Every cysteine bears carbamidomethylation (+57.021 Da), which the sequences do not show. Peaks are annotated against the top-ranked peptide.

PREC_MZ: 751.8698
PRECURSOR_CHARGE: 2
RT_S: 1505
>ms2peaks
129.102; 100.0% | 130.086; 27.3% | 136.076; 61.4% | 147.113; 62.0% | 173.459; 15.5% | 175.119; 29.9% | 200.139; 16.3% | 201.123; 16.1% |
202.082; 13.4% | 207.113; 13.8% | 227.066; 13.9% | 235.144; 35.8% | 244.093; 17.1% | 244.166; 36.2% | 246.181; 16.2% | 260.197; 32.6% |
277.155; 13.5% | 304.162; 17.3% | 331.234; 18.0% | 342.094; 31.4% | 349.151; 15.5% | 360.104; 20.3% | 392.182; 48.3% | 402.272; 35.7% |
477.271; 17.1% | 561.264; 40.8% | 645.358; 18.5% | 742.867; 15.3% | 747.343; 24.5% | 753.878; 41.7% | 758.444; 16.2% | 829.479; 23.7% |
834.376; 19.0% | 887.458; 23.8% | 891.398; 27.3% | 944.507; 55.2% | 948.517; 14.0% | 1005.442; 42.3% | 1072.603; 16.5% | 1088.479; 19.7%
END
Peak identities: y1 +K = 147.113, y2 +I = 260.197, y3 +A = 331.234, y4 +A = 402.272, y6 +QD = 645.358, y7 +I = 758.444, y8 +A = 829.479, y9 +D = 944.507, y10 +K = 1072.603, b3 +EDD = 360.104, y1-H2O = 129.102, y1-NH3 = 130.086, b2-H2O = 227.066, b3-H2O = 342.094, p-H2O++ = 742.867
Peptide: EDDAKDAIQDAAIK (high)
PTMs: none
Chemical formula: C62H103N17O26
Precursor error: -0.6 ppm
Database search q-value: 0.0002
Observed mass: 1501.725 Da
Order taken from the database: E1-D3, Q9-D10
Probably mixed in: NSFM(+15.99)NGSWGAEER/2 at m/z 750.81, with y1 = 175.119, b2 = 202.082, y2 = 304.162, b3 = 349.151, y5 = 561.264, y6 = 747.343, y7 = 834.376, y8 = 891.398, y9 = 1005.442

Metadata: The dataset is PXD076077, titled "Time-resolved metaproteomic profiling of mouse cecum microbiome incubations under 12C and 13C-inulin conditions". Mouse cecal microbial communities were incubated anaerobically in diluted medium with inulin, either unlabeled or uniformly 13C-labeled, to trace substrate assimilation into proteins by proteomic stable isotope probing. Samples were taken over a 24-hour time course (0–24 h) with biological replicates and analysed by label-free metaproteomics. Protein digestion was performed with trypsin. The fragmentation method was HCD, and the measurements were made on Orbitrap Fusion.